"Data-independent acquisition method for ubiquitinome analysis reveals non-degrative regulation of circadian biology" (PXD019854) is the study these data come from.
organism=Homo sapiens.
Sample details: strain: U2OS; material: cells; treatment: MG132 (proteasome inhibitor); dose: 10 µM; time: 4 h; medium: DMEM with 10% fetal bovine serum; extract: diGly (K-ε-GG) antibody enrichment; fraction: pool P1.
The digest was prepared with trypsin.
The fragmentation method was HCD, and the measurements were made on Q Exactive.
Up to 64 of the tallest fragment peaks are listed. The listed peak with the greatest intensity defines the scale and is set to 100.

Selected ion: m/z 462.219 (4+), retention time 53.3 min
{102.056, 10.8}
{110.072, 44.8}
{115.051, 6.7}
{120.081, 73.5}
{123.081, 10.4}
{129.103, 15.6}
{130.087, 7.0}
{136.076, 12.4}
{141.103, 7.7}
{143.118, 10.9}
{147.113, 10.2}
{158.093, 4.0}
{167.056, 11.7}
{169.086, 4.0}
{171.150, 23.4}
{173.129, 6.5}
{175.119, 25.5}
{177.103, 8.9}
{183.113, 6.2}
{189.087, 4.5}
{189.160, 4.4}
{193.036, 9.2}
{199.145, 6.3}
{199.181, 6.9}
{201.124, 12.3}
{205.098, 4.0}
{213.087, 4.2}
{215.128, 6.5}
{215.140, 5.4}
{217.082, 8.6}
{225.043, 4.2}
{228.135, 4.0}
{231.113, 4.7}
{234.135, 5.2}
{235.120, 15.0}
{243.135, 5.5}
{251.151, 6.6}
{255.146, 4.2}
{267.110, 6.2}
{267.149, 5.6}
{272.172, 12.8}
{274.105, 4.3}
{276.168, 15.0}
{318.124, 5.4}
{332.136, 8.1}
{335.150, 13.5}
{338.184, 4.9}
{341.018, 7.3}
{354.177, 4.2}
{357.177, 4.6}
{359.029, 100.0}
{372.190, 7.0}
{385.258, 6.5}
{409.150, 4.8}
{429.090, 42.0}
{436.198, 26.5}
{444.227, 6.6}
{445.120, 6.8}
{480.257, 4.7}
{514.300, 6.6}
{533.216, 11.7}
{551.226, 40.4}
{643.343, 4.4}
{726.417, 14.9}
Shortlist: {"HPDLK[+114.0429]TDGFGIDTC[+57.0215]R": "fairly confident, 90%"}
Monoisotopic mass: 1844.8475 Da
Protein: Calpain small subunit 1 (CAPNS1, P04632)
Order not shown by the fragments: H1-P2, D3-I11
Assignments: 120.081 (imm F), 110.072 (imm H), 551.226 (y4), 436.198 (y3), 175.119 (y1), 235.120 (b2), 335.150 (y2), 533.216 (y4-H2O), 332.136 (b3-H2O), 267.110 (y4-H2O 2+), 318.124 (y2-NH3), 274.105 (internal TDG), 158.093 (y1-NH3)